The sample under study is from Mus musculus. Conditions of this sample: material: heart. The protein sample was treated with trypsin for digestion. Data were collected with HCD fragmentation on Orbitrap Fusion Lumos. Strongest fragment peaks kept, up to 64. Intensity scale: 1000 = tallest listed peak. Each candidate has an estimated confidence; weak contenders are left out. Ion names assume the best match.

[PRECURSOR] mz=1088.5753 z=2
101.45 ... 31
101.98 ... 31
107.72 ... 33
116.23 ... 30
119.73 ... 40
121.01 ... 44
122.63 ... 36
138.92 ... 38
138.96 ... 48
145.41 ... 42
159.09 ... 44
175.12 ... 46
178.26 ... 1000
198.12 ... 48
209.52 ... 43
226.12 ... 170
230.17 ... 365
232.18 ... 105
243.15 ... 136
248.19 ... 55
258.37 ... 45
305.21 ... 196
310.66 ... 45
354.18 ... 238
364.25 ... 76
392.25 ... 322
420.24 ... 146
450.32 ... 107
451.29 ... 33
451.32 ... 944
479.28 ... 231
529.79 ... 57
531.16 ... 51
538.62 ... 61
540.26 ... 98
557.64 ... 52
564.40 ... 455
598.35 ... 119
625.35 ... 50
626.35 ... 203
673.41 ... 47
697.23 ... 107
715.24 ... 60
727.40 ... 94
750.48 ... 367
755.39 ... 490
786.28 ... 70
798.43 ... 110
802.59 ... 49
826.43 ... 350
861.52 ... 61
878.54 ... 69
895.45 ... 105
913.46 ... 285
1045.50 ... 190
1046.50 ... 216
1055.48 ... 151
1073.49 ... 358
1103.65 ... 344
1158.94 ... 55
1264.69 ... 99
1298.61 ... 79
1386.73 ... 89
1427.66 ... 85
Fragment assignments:
m/z 451.32: y1+
m/z 564.40: y2+
m/z 750.48: y3+
m/z 878.54: y4+
m/z 1103.65: y6+
m/z 392.25: b1+
m/z 479.28: b2+
m/z 626.35: b3+
m/z 755.39: b4+
m/z 826.43: b5+
m/z 913.46: b6+
m/z 1073.49: b7+
m/z 1298.61: b9+
m/z 861.52: y4-NH3+
m/z 895.45: b6-H2O+
m/z 1055.48: b7-H2O+
m/z 364.25: a1+
m/z 451.29: a2+
m/z 598.35: a3+
m/z 727.40: a4+
m/z 798.43: a5+
m/z 1045.50: a7+
m/z 198.12: PQ-CO internal
m/z 226.12: PQ internal
m/z 354.18: PQQ internal
m/z 540.26: PQQW internal
m/z 159.09: immonium W
m/z 305.21: tag ion
m/z 1046.50: a7+ 13C
Candidate peptides:
  (tmtpro)-SSFEASC(cam)PQQWIK(tmtpro), probability 99%
Modified residues: a TMTpro tag on the N-terminus, carbamidomethylation on C7 and a TMTpro tag on K13 | Calculated monoisotopic mass: 2175.1280 Da | Precursor error: +3.7 ppm | Cleavages seen: 11 of 12 | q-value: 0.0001 | From protein: Cytochrome c oxidase assembly factor 6 homolog (Coa6, Q8BGD8) | Residues: 38-50 | Taxon: Mus musculus | Measured neutral mass: 2175.136 Da